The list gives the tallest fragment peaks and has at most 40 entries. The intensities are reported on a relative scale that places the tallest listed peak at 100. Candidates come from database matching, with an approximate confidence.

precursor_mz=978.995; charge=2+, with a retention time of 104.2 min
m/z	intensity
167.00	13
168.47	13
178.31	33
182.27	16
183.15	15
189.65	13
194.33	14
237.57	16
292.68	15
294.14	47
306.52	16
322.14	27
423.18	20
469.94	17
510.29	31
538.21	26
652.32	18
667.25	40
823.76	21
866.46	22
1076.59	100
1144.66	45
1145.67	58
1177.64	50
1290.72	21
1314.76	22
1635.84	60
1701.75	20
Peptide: [Carbamidomethyl]-TYTDELTPIESAVSVFK
Match confidence: doubtful
Runners-up: none
Observed mass: 1955.975 Da
Peak labels:
294.14  a2
322.14  b2
423.18  b3
538.21  b4
667.25  b5
866.46  y8
1076.59  y10
1177.64  y11
1290.72  y12
1635.84  y15

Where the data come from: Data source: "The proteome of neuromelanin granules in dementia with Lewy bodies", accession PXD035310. Sample: Homo sapiens. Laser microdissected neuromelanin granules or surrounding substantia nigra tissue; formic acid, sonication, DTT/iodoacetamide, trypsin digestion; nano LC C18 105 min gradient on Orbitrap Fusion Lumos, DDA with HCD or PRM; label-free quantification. Digestion: trypsin. Spectra were acquired by HCD fragmentation; the instrument was Orbitrap Fusion Lumos.